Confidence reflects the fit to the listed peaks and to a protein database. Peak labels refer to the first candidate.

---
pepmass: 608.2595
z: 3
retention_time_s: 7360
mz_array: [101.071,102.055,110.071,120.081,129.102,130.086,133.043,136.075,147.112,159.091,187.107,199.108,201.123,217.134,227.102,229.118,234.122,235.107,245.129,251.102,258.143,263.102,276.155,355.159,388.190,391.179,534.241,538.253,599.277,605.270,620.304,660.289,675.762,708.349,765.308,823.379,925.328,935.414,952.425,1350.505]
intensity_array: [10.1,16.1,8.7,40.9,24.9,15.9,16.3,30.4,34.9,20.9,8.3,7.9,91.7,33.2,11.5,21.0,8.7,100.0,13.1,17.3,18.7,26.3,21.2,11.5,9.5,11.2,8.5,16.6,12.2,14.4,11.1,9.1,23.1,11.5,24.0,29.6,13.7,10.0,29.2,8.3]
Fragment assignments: 201.123 -> a2; 120.081 -> imm. F; 147.112 -> y1; 129.102 -> y1-H2O; 765.308 -> y6; 675.762 -> y11++; 276.155 -> y2; 229.118 -> b2; 258.143 -> y2-H2O; 133.043 -> imm. C(cam); 102.055 -> imm. E; 130.086 -> y1-NH3; 605.270 -> y5; 925.328 -> y7; 599.277 -> internal PFPEQ; 355.159 -> internal PEQ; 101.071 -> imm. Q; 534.241 -> y4; 1350.505 -> y11
Leading candidate: DLPFPEQAC[+57.0215]C[+57.0215]AEEEK [99%]
Modified residues: carbamidomethylation on C9 and carbamidomethylation on C10; Formula: C76H115N19O29S2; Theoretical neutral mass: 1821.7550 Da; Mass error: +0.9 ppm; Matched intensity: 50%; Protein: Extracellular matrix protein 1 (ECM1, Q16610); Taxon: Homo sapiens; Measured neutral mass: 1821.757 Da

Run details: Source organism: Homo sapiens. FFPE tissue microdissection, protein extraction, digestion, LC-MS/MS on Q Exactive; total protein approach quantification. MS/MS fragmentation: HCD.